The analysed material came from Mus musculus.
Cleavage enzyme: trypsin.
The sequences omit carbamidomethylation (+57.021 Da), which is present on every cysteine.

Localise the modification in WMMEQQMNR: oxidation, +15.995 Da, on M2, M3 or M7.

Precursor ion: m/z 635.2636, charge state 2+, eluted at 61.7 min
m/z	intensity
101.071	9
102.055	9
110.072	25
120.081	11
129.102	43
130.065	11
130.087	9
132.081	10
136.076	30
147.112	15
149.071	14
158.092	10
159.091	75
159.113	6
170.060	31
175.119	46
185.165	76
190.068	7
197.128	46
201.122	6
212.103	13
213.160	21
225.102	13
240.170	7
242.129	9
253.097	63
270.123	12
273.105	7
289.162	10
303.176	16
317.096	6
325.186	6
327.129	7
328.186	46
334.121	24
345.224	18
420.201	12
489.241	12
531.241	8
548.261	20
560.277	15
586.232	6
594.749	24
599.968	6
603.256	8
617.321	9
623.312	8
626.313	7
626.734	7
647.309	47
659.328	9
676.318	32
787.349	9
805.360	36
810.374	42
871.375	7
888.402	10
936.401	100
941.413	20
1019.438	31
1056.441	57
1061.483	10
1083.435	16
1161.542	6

The site turns out to be M2: WM(ox)MEQQMNR. Compatible with b2 at 334.121 and y7 at 936.401: M2. Not compatible: M3. Modification at M2 explains y5 at 676.318, y6 at 805.360 and y7 at 936.401; modification at M7 does not.

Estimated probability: 0.99
What each peak is:
imm Q: 101.071
imm E: 102.055
y1-NH3: 158.092
imm W: 159.091
y1: 175.119
b2-CH4SO: 270.123
y2: 289.162
b2: 334.121
y3: 420.201
y4: 548.261
y5: 676.318
y6-H2O: 787.349
y6: 805.360
y7: 936.401
y8-CH4SO: 1019.438
y8: 1083.435
Another precursor seems to contribute: LVDMYSAGEQR, charge 2, m/z 634.80; its peaks: b2 213.160, y2 303.176, b3 328.186, y4 489.241, y5 560.277, y6 647.309, y7 810.374, y8 941.413, y9 1056.441